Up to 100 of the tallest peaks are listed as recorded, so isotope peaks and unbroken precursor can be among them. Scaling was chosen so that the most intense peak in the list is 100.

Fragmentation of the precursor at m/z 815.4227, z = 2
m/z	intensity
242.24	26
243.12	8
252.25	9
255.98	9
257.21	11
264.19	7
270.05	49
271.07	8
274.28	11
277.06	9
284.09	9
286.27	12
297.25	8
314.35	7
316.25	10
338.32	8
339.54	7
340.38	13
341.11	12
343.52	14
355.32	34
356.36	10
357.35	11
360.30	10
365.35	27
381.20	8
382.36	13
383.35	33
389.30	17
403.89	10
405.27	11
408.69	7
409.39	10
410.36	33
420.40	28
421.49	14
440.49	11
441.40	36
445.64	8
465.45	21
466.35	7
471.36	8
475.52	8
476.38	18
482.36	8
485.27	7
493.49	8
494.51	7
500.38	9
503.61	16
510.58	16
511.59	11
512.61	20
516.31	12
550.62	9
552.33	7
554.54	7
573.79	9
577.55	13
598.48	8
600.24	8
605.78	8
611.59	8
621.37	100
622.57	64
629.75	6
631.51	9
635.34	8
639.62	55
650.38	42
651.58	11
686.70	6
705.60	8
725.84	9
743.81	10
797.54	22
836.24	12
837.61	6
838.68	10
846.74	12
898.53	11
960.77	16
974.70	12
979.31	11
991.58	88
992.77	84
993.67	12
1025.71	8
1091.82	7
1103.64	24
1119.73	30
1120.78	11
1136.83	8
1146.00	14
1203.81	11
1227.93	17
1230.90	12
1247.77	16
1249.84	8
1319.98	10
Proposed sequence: TPAIQGAPPFFNNQK
Confidence: very strong
Mods: none
Theoretical neutral mass: 1628.8311 Da
Precursor error: -0.1 ppm
Share of listed intensity explained: 36%
Protein match: Serine (or cysteine) peptidase inhibitor, clade A (alpha-1 antiproteinase, antitrypsin), member 16 (Serpina16, D3Z660)
Position in protein: 35-49
Species: Mus musculus
Order not shown by the fragments: T1-A3, G6-A7, F11-N12, N13-K15
Fragment assignments: 389.30 = y(3), 650.38 = y(5), 797.54 = y(6), 991.58 = y(8), 1119.73 = y(10), 1247.77 = y(11), 270.05 = b(3), 383.35 = b(4), 639.62 = b(7), 257.21 = y(2)-H2O, 485.27 = y(4)-H2O, 252.25 = b(3)-H2O, 365.35 = b(4)-H2O, 493.49 = b(5)-H2O, 621.37 = b(7)-H2O, 242.24 = a(3), 355.32 = a(4), 611.59 = a(7), 1120.78 = y(10) isotope

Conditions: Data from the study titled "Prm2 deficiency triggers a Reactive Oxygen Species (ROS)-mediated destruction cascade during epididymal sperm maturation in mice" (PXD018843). The sample was prepared from Mus musculus. Proteins were cut into peptides with trypsin. Setup: LTQ Orbitrap Elite, CID. Fragment m/z values are accurate only to about 0.5.